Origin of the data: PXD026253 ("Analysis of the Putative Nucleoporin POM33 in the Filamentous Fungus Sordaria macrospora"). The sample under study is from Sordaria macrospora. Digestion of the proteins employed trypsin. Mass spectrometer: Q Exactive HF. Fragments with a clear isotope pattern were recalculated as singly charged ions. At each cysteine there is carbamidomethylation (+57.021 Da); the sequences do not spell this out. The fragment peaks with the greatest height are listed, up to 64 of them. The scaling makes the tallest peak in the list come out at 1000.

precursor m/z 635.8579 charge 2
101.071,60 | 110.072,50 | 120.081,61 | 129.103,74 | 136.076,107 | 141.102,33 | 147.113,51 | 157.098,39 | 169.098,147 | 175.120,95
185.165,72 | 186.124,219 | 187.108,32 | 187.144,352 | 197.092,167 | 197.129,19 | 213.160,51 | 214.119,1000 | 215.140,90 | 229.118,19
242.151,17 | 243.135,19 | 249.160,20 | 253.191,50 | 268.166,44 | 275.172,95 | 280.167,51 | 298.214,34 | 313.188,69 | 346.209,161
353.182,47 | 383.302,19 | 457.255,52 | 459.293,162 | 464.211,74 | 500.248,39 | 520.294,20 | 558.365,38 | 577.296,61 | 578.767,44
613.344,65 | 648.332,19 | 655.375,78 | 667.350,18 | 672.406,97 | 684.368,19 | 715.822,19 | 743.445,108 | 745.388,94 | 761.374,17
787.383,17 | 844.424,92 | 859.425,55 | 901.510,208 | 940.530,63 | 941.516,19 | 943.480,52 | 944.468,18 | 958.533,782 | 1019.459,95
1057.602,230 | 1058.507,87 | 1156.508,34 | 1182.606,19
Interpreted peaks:
y1: 147.113
y3: 275.172
y4: 346.209
y5: 459.293
y6: 558.365
y7: 672.406
y8: 743.445
y10: 901.510
y11: 958.533
y12: 1057.602
b2: 214.119
b3: 313.188
y1-18: 129.103
y7-17: 655.375
y11-18: 940.530
y12-18^2: 520.294
b2-17: 197.092
b4-17: 353.182
a2: 186.124
internal-VG: 157.098
internal-VL-28: 185.165
internal-VL: 213.160
internal-LAG: 242.151
Candidate sequences:
1) VNVGGTANVLAGAK (confident)
Modified residues: none
Precursor error: -2.2 ppm
Intensity explained: 62%
Cleavages seen: 10 of 13
Protein: 3-beta hydroxysteroid dehydrogenase/isomerase domain-containing protein (SMACR_04938, A0A8S8ZI22)
Residues: 179-192
Species: Sordaria macrospora
Residues whose order the peaks leave open: V1-N2, G5-T6, G12-A13